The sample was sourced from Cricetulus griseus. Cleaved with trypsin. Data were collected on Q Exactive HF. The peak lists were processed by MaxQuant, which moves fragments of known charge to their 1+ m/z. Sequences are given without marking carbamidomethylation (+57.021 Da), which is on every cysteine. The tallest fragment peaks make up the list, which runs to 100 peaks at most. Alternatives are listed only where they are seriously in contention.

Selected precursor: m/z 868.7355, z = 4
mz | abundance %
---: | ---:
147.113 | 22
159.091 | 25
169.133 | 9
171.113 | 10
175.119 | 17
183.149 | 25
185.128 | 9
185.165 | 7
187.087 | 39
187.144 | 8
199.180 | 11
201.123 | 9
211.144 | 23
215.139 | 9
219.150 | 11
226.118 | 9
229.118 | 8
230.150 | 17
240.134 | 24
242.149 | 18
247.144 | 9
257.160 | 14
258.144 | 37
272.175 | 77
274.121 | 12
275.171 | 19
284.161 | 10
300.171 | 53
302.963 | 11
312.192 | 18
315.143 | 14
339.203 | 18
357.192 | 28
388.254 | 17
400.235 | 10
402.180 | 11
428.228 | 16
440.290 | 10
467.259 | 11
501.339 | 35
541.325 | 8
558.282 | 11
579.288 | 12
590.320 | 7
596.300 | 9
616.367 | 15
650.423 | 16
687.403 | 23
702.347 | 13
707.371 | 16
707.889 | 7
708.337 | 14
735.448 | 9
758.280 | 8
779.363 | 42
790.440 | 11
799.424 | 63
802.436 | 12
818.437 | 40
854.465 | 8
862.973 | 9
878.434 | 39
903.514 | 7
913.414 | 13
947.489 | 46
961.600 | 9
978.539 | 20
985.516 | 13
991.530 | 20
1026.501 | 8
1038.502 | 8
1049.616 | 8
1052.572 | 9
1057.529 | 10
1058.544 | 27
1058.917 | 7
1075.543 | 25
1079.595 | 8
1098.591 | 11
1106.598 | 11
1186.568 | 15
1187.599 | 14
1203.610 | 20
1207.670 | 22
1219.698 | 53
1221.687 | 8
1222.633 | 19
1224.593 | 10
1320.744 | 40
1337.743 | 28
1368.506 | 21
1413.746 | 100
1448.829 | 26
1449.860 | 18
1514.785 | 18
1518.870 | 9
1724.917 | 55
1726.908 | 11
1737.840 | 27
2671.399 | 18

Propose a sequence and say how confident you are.
LWGALCLQRPPLITKPLTPLQQEMADLLQK
Confidence in the match: 99%

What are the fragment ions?
1413.746 y12
272.175 a2
1724.917 y15
300.171 b2
947.489 y8
818.437 y7
1320.744 y23-H2O++
258.144 y2-NH3
501.339 y4
357.192 b3
159.091 immonium W
183.149 internal-PL-CO
1075.543 y9
211.144 internal-PL
687.403 y6
147.113 y1
1203.610 y10
275.171 y2
242.149 internal-LQ
312.192 internal-PLT
339.203 internal-PLQ
1514.785 y13
388.254 y3
230.150 internal-TK
428.228 b4
707.371 y12++
650.423 internal-PPLITK
1186.568 y10-NH3
616.367 y5
257.160 y2-H2O
315.143 internal-WGA
274.121 internal-LC
467.259 internal-PLQQ
1098.591 b9
558.282 internal-CLQR
402.180 internal-CLQ
1057.529 y9-H2O
440.290 internal-ITKP
400.235 a4
215.139 internal-IT
201.123 internal-DL-CO
596.300 internal-PLQQE
185.128 internal-AL
862.973 y15++
1518.870 b13
229.118 internal-DL
854.465 y15-NH3++
187.144 internal-IT-CO

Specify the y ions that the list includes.
y1, y2, y3, y4, y5, y6, y7, y8, y9, y10, y12, y13 and y15.

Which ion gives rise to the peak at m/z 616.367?
The signal at m/z 616.367 is annotated y5: the last 5 residues (DLLQK), charge 1+.

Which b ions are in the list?
b2, b3, b4, b9 and b13.

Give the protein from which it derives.
Large ribosomal subunit protein mL46 (Mrpl46, A0A9J7JLB9), residues 47 to 76.